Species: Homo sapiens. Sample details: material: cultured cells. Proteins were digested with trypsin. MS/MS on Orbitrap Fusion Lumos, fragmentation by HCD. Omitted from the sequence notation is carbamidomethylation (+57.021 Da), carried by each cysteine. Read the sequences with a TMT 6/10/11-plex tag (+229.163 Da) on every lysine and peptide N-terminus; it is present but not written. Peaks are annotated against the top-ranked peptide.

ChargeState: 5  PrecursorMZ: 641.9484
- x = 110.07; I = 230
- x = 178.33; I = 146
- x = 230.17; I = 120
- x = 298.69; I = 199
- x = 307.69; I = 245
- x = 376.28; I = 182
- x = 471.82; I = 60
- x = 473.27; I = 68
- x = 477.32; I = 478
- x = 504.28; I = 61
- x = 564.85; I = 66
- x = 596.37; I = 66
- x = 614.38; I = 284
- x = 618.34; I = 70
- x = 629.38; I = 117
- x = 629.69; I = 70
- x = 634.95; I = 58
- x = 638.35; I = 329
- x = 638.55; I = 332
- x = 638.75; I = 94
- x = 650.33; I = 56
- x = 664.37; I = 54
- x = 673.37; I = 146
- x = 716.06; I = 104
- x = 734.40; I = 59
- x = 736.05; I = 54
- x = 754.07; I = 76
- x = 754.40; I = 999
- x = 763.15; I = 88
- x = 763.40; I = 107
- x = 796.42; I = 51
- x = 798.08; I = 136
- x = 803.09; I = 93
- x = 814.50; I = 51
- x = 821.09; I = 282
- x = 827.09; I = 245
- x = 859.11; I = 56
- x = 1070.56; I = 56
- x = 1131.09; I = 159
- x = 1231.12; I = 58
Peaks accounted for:
376.28,y1 +K
477.32,y2 +T
614.38,y3 +H
307.69,y3²⁺
814.50,y5 +SI
473.27,y6²⁺ +M
650.33,y15³⁺
471.82,b4²⁺
564.85,b6²⁺ +GE
629.38,b7²⁺ +E
629.69,b13³⁺
673.37,b14³⁺ +M
716.06,b15³⁺ +Q
1131.09,b16²⁺ +N[+0.9840]
754.40,b16³⁺
798.08,b17³⁺ +M
827.09,b18³⁺ +S
596.37,y3-H2O
298.69,y3-H2O²⁺
1231.12,b18-H2O²⁺
638.35,precursor-H2O⁵⁺
638.55,precursor-NH3⁵⁺
110.07,immonium H
230.17,tag ion
638.75,precursor-NH3⁵⁺ M+1
Proposed peptide: KLLEGEESRLESGMQN[+0.9840]MSIHTK (prob. 85%) or KLLEGEESRLESGMQ[+0.9840]NMSIHTK (prob. 5%)
Positional isomers that this scan does not fully resolve.
Monoisotopic mass: 3204.7091 Da
Source protein: Keratin, type II cytoskeletal 8 (KRT8, P05787)
Residues: 393-414
Taxon: Homo sapiens
Neutral mass: 3204.706 Da